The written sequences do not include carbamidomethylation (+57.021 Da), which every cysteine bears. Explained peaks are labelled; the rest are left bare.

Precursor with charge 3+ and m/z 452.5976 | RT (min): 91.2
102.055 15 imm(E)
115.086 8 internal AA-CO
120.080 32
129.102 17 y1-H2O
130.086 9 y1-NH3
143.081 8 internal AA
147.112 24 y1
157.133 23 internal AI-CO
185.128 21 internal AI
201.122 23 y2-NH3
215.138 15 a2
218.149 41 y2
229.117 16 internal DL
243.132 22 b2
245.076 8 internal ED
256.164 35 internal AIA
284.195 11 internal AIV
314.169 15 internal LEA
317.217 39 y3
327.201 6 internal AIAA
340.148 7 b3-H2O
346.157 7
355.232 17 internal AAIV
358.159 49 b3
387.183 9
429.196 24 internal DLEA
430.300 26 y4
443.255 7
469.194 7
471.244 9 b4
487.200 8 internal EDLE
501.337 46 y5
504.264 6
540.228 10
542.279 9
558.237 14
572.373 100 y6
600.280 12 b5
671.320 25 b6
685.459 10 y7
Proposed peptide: LEDLEAIAAIVAK (confidence 99%)
Modifications: none; Calculated mass: 1354.7708 Da; Precursor error: +0.1 ppm; Share of listed intensity explained: 87%; Backbone bonds with an ion: 11 of 12; Residues the ladder does not order: L1-E2

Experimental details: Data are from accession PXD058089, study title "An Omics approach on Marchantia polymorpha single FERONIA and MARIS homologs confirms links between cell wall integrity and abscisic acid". The sample was prepared from Marchantia polymorpha. Recorded for this sample: run type: fraction series; material: thallus with rhizoids; pooled conditions: Tak-1, Tak-2, Mpfer-1, Mpmri-1; extract: strong cation exchange fractionation; fraction: SCX fraction 6. The digesting enzyme was trypsin. The measurements used Q Exactive Plus as the mass spectrometer and HCD for fragmentation.